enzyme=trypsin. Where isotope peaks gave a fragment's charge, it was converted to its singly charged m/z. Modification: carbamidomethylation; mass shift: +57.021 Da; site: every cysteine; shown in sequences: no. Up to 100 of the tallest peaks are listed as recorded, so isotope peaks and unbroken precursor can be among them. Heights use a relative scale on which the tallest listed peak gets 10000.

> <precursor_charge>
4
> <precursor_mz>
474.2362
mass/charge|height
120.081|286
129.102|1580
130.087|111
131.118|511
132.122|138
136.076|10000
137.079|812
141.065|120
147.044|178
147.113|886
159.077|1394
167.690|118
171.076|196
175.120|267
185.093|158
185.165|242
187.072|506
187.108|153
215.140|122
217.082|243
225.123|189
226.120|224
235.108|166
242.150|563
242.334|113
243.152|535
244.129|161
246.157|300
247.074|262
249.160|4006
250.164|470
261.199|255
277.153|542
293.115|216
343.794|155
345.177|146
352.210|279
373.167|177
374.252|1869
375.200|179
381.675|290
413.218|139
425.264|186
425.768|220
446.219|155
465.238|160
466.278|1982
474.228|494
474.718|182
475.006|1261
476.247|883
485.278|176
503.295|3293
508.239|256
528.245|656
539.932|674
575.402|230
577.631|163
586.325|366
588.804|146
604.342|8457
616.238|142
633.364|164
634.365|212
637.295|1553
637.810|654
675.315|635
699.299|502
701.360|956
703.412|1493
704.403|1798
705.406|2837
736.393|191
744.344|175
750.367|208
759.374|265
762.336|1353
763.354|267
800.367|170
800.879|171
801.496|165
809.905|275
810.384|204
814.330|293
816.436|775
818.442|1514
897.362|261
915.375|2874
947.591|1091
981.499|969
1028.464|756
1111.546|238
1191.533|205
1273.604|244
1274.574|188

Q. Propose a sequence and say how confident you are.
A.
* YLTDKYEYDVTEARK - 99%

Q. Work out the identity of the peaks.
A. 129.102 y1-18, 130.087 y1-17, 136.076 immonium Y, 137.079 immonium Y M+1, 147.113 y1, 215.140 internal LT, 217.082 internal TD, 244.129 internal DK, 249.160 a2, 250.164 a2 M+1, 277.153 b2, 293.115 internal YE, 345.177 internal TDK, 352.210 y6^2, 374.252 y3, 485.278 y4-18, 503.295 y4, 508.239 internal TDKY, 539.932 y13^3, 577.631 y14^3, 586.325 y5-18, 604.342 y5, 637.295 y10^2, 701.360 y11^2, 703.412 y6, 750.367 y12-17^2, 800.879 y13-17^2, 818.442 y7, 981.499 y8, 1191.533 b9, 1273.604 y10

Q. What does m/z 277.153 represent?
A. m/z 277.153 = b2; the first 2 residues (YL), charge 1+.

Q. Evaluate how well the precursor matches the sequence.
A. The m/z should be 474.2362 in theory, so the error is 0.0 ppm.